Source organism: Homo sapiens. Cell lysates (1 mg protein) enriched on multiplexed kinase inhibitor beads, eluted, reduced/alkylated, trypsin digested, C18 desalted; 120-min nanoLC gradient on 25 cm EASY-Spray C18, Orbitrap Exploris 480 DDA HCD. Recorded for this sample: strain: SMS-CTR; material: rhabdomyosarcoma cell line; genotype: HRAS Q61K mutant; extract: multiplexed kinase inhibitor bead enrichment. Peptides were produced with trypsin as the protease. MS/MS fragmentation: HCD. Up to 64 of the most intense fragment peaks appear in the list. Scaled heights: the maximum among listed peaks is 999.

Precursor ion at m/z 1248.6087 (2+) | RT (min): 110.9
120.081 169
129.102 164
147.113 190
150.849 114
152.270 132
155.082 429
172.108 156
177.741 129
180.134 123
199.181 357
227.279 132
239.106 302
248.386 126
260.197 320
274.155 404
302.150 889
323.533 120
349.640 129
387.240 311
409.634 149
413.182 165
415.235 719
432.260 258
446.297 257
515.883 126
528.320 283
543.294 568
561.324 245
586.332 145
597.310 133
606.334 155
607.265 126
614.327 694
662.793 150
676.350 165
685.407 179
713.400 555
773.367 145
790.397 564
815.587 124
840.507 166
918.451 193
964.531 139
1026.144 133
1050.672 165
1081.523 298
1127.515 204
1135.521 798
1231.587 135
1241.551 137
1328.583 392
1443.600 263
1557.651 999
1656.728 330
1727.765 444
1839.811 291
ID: LLPGFLQAVNDSC[Carbamidomethyl]YQNDDSVLK
Confidence: 99%
Modifications: carbamidomethylation on C13
Elemental formula: C109H170N28O37S
Theoretical neutral mass: 2495.2002 Da
Precursor mass error: +1.0 ppm
Matched intensity: 65%
Source protein: Importin-5 (IPO5, O00410)
Location: 217-238
Organism: Homo sapiens
Measured neutral mass: 2495.203 Da
Termini: one end was not made by the enzyme
Assignments: 1557.651 [y13], 302.150 [PGF internal], 1135.521 [y20++], 415.235 [LPGF internal], 614.327 [PGFLQA internal], 543.294 [PGFLQ internal], 790.397 [y7], 1727.765 [y15], 155.082 [PG internal], 1328.583 [y11], 199.181 [a2], 1656.728 [y14], 260.197 [y2], 1081.523 [y9], 528.320 [b5], 1443.600 [y12], 446.297 [y4], 561.324 [y5], 918.451 [y8], 147.113 [y1], 120.081 [Imm-F], 840.507 [b8], 676.350 [y6], 129.102 [y1-H2O], 773.367 [y7-NH3], 1241.551 [y10]